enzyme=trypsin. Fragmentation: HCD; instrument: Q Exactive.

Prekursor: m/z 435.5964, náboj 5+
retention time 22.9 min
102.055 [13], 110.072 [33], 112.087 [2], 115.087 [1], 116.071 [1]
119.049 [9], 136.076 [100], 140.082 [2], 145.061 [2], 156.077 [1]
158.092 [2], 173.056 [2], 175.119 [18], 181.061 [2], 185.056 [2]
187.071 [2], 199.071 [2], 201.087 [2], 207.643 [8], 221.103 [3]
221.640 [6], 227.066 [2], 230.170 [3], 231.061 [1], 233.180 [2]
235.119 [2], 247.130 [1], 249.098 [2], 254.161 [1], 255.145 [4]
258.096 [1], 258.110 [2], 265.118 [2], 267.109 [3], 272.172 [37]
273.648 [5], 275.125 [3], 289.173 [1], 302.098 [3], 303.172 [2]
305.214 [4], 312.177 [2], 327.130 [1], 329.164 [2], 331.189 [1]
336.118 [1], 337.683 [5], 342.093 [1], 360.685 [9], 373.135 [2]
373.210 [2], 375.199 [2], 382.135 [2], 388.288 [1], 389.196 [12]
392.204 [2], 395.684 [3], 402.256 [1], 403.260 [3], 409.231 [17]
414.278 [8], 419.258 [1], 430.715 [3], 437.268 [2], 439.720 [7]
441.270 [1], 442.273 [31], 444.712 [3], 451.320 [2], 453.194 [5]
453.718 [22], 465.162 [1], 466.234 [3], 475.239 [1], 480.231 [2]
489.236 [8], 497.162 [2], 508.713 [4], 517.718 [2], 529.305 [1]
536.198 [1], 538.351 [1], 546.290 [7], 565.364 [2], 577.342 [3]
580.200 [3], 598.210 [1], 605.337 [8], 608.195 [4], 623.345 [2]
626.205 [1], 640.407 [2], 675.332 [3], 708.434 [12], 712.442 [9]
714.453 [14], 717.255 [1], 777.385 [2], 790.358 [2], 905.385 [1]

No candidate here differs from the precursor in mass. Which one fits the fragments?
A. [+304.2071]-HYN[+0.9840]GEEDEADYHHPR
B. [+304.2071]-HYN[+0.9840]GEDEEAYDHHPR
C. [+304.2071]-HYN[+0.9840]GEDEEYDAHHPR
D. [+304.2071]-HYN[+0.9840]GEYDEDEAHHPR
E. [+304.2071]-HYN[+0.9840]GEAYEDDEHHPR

Answer: E ([+304.2071]-HYN[+0.9840]GEAYEDDEHHPR).

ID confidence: 0.99
Annotation: 102.055: immonium E, 110.072: immonium H, 112.087: immonium R-NH3, 136.076: immonium Y, 145.061: internal-N[+0.9840]G-CO, 158.092: y1-NH3, 173.056: internal-N[+0.9840]G, 175.119: y1, 187.071: internal-GE, 201.087: internal-EA, 221.640: b1++, 231.061: internal-DD, 235.119: internal-HP, 247.130: internal-HH-CO, 249.098: internal-EH-H2O, 254.161: y2-H2O, 255.145: y2-NH3, 258.110: internal-GEA, 267.109: internal-EH, 272.172: y2, 273.648: y4++, 275.125: internal-HH, 302.098: internal-N[+0.9840]GE, 303.172: b2++, 305.214: cleaved tag, 329.164: y5-H2O++, 336.118: internal-YN[+0.9840]G, 360.685: b3++, 373.135: internal-N[+0.9840]GEA, 382.135: internal-DEH, 389.196: b4++, 392.204: y3-NH3, 395.684: y6++, 409.231: y3, 414.278: a1, 442.273: b1, 444.712: b5-H2O++, 453.194: y7++, 453.718: b5++, 465.162: internal-YN[+0.9840]GE, 480.231: b6-H2O++, 489.236: b6++, 497.162: internal-DDEH, 508.713: y8-H2O++, 517.718: y8++, 546.290: y4, 577.342: a2, 605.337: b2, 675.332: y5, 777.385: b4, 790.358: y6, 905.385: y7